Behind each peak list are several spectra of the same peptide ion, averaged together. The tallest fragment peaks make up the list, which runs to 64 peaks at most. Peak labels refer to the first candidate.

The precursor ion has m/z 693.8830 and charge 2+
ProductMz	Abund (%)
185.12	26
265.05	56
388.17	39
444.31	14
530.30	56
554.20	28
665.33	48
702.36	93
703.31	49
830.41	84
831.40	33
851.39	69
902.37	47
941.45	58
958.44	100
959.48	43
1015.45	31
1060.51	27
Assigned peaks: 388.17 (y4+); 530.30 (y6+ +AA); 702.36 (y8+ +TA); 830.41 (y9+ +Q); 958.44 (y10+ +Q); 941.45 (y10-NH3+); 703.31 (y8+ 13C); 831.40 (y9+ 13C); 959.48 (y10+ 13C)
Sequence: LDSIQQTAAAVAAK, 90%
Modified residues: none; Elemental formula: C59H103N17O21; Theoretical neutral mass: 1385.7514 Da; Cleavages seen: 5 of 13

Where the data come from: The sample material stems from Zea mays. Spectra were acquired by HCD fragmentation. Low-resolution MS/MS; allow 0.5 m/z on fragment masses.